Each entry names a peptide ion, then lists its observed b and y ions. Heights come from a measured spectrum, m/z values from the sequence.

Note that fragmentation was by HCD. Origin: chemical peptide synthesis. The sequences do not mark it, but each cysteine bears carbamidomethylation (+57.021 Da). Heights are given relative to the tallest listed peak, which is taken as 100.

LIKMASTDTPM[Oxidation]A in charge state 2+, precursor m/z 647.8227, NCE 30
227.175: 7 [b2]
237.090: 12 [y2]
334.143: 100 [y3]
355.270: 4 [b3]
430.731: 1 [b8^2]
435.191: 7 [y4]
481.255: 3 [b9^2]
486.311: 7 [b4]
529.781: 2 [b10^2]
557.348: 10 [b5]
603.299: 2 [b11^2]
644.380: 4 [b6]
651.265: 1 [y6]
738.297: 2 [y7]
745.428: 3 [b7]
860.455: 6 [b8]
940.375: 1 [y9]
961.502: 15 [b9]
1068.470: 6 [y10]

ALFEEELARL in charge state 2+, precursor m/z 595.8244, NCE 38
132.102: 4 [y1]
185.128: 39 [b2]
288.203: 11 [y2]
332.197: 6 [b3]
359.240: 29 [y3]
472.324: 31 [y4]
601.367: 42 [y5]
719.325: 2 [b6]
730.409: 100 [y6]
859.452: 90 [y7]
1006.520: 99 [y8]
1119.604: 1 [y9]

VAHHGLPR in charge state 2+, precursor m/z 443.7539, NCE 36
171.113: 2 [b2]
175.119: 30 [y1]
272.172: 15 [y2]
290.172: 61 [y5^2]
308.172: 47 [b3]
358.701: 21 [y6^2]
385.256: 5 [y3]
394.220: 3 [y7^2]
442.277: 83 [y4]
445.231: 2 [b4]
579.336: 100 [y5]
716.395: 13 [y6]
787.432: 5 [y7]

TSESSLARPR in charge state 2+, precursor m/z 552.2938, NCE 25
175.119: 9 [y1]
189.087: 18 [b2]
272.172: 39 [y2]
318.130: 6 [b3]
393.733: 100 [y7^2]
405.162: 6 [b4]
458.254: 25 [y8^2]
499.310: 12 [y4]
501.770: 23 [y9^2]
605.278: 7 [b6]
612.394: 5 [y5]
786.458: 11 [y7]
832.416: 29 [b8]